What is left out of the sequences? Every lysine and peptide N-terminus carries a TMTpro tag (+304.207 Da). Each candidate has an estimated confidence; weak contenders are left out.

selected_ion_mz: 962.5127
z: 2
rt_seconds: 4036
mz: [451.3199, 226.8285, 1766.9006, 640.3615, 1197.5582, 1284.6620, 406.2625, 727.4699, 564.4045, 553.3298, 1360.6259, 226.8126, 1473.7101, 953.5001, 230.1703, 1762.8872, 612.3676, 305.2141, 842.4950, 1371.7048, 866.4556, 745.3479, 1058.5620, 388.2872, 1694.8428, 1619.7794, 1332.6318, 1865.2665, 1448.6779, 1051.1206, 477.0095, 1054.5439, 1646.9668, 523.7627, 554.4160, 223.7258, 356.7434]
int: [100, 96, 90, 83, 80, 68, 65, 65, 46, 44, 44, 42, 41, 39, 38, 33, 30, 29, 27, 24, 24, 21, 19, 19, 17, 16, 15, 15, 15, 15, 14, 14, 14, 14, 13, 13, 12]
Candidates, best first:
  TFSPESEDYLK (prob. 99%)
Modified residues: only the fixed ones; Matched intensity: 62%; Cleavages seen: 9 of 10; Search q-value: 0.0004; Order not fixed by the main ion series: P4-E5
Peaks accounted for: y(1) (451.32), y(2) (564.40), y(3) (727.47), y(4) (842.50), y(6) (1058.56), y(8) (1284.66), y(9) (1371.70), b(1) (406.26), b(2) (553.33), b(3) (640.36), b(5) (866.46), b(6) (953.50), b(8) (1197.56), b(9) (1360.63), b(10) (1473.71), a(3) (612.37), a(9) (1332.63), whole tag (305.21)

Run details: Protease used: trypsin. The instrument used was Orbitrap Fusion Lumos.